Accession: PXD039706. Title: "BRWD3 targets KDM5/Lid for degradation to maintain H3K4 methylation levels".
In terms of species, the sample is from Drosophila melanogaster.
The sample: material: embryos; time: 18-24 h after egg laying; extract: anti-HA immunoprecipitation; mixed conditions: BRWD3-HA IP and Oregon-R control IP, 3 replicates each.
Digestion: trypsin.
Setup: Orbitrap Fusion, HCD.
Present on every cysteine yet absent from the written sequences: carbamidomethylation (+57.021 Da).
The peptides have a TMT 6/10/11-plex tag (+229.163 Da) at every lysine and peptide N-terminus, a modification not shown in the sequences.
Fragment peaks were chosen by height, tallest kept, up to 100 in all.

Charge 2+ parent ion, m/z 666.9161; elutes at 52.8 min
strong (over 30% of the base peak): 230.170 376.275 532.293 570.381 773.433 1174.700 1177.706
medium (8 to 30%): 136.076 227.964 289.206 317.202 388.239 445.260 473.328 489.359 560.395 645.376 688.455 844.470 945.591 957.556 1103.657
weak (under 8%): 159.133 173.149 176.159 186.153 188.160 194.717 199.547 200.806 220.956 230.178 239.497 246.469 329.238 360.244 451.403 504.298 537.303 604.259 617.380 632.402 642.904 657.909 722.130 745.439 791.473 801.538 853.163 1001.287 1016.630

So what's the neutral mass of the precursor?
Neutral mass: 1331.818 Da; formula: (m/z − 1.00728) × 2.

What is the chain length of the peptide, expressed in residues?
Residues: 9.

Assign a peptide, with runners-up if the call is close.
SAGSIQALK (high, 99%)

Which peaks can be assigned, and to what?
- y1 +K, 376.275
- y2 +L, 489.359
- y3 +A, 560.395
- y4 +Q, 688.455
- y5 +I, 801.538
- y7 +GS, 945.591
- y8 +A, 1016.630
- b1 +S, 317.202
- b2 +A, 388.239
- b3 +G, 445.260
- b4 +S, 532.293
- b5 +I, 645.376
- b6 +Q, 773.433
- b7 +A, 844.470
- b8 +L, 957.556
- a1, 289.206
- a2, 360.244
- a4, 504.298
- a5, 617.380
- a6, 745.439
- prec-H2O 2+, 657.909
- cleaved tag, 230.170

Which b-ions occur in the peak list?
b1, b2, b3, b4, b5, b6, b7 and b8.